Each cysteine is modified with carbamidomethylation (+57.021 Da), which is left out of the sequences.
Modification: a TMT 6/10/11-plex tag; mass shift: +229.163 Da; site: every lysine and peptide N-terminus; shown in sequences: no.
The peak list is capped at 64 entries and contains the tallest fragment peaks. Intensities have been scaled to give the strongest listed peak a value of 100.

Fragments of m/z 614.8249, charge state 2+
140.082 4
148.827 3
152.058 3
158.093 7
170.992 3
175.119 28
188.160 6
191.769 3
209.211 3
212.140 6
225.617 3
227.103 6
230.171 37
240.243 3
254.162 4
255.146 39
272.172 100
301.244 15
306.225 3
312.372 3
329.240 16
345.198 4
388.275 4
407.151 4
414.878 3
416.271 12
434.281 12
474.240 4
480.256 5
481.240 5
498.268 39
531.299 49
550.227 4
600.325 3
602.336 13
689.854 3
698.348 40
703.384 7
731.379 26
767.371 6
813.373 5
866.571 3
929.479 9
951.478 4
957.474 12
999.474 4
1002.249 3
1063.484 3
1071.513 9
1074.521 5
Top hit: VSN[Deamidated]AEPEPR
Conf.: near certain, 99%
Mods: deamidation on N3 | Calculated monoisotopic mass: 1227.6298 Da | Precursor error: +4.4 ppm | Matched intensity: 80% | Cleavages seen: 7 of 8 | From protein: Septin-8 (Septin8, Q8CHH9) | Residues: 9-17 | Precursor neutral mass: 1227.635 Da | Order taken from the database: P6-E7
Fragment assignments:
ion	m/z
y1-NH3	158.09
y1	175.12
int(EP)	227.10
tag ion	230.17
y2-H2O	254.16
y2-NH3	255.15
y2	272.17
a1	301.24
b1	329.24
a2	388.28
b2	416.27
y4-H2O	480.26
y4-NH3	481.24
y4	498.27
b3	531.30
b4	602.34
y6	698.35
a5	703.38
b5	731.38
y7	813.37
a7	929.48
b7	957.47

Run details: Organism: Mus musculus. Mouse model of Parkinson disease expressing A53T alpha-synuclein was compared with the same model carrying a mild mitochondrial protein import clogger (Ant1 mutant). Detergent-insoluble fractions of spinal cord were analysed by TMT proteomics to find co-aggregating mitochondrial proteins. Cleaved with trypsin. Note that the instrument was Orbitrap Fusion Lumos.